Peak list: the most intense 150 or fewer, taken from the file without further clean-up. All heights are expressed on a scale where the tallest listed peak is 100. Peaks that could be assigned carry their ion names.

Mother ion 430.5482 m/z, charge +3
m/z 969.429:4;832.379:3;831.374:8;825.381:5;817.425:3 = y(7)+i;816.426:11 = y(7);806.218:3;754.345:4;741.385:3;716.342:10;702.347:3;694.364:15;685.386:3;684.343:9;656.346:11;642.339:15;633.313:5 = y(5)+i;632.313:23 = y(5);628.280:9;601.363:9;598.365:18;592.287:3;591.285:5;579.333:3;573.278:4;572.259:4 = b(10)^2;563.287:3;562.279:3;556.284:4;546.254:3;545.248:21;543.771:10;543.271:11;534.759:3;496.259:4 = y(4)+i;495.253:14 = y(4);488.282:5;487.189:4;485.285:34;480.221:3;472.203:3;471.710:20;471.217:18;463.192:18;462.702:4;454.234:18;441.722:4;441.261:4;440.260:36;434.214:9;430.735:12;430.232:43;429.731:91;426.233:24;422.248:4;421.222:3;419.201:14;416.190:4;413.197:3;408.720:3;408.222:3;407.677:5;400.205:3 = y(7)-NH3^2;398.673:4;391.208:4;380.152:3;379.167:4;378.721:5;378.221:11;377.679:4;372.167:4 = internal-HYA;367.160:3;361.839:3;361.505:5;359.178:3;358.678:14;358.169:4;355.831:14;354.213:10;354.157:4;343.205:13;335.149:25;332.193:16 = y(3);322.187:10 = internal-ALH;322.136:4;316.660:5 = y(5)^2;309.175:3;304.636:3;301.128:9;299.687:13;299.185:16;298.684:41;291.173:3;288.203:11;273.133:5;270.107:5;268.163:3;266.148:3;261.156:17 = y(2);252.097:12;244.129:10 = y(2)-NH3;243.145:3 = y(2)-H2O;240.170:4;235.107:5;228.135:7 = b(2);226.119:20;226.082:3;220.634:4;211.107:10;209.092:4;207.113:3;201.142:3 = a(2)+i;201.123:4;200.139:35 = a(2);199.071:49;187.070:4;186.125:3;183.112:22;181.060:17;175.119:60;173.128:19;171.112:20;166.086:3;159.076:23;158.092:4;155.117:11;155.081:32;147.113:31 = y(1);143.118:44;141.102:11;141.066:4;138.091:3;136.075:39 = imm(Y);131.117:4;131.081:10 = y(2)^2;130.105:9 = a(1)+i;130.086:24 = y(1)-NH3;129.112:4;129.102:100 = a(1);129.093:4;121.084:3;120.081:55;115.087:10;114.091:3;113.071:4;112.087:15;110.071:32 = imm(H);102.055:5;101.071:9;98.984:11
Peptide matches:
1. (+57.02)-VADMALHYANK (confidence 55%)
2. VADM(+57.02)ALHYANK (confidence 10%)
Same sequence; the site is what is uncertain.
Measured neutral mass: 1288.623 Da

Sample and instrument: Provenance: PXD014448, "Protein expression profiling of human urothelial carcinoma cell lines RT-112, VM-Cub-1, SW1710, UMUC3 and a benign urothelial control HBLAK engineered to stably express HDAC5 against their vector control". Organism: Homo sapiens. Conditions of this sample: strain: RT-112; material: cultured cells; genotype: HDAC5 overexpression (lentiviral); health: urothelial carcinoma; medium: DMEM GlutaMAX with 10% fetal calf serum. Protease: trypsin. The instrument in this experiment was Q Exactive; ions were fragmented by HCD.